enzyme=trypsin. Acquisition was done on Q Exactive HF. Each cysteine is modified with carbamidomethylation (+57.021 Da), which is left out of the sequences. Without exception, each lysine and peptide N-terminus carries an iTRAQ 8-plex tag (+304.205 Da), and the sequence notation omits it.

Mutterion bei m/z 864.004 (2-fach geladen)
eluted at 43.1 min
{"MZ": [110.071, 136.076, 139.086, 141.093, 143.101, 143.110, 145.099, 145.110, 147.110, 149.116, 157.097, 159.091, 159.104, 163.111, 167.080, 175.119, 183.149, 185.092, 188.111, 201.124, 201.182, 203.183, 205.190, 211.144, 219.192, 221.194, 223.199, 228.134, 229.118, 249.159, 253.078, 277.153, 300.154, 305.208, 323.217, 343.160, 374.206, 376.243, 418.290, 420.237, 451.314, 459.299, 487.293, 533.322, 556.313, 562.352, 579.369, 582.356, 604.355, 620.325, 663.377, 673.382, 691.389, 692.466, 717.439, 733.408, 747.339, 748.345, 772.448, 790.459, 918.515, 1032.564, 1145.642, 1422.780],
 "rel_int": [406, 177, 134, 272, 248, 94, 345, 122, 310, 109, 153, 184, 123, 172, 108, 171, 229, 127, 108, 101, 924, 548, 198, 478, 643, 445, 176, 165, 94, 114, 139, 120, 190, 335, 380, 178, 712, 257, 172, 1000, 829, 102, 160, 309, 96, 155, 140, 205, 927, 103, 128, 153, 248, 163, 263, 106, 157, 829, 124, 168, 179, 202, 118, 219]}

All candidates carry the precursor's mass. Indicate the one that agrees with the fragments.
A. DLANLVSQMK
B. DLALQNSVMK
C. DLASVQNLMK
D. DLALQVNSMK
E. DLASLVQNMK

The answer is C. Matched b and y ion counts: 6 for A, 7 for B, 10 for C, 7 for D and 7 for E.

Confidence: 99%
Annotated peaks: 420.237 b1+; 604.355 b3+; 451.314 y1+; 533.322 b2+; 691.389 b4+; 582.356 y2+; 1032.564 b7+; 918.515 b6+; 790.459 b5+; 673.382 b4-H2O+; 772.448 b5-H2O+; 1145.642 b8+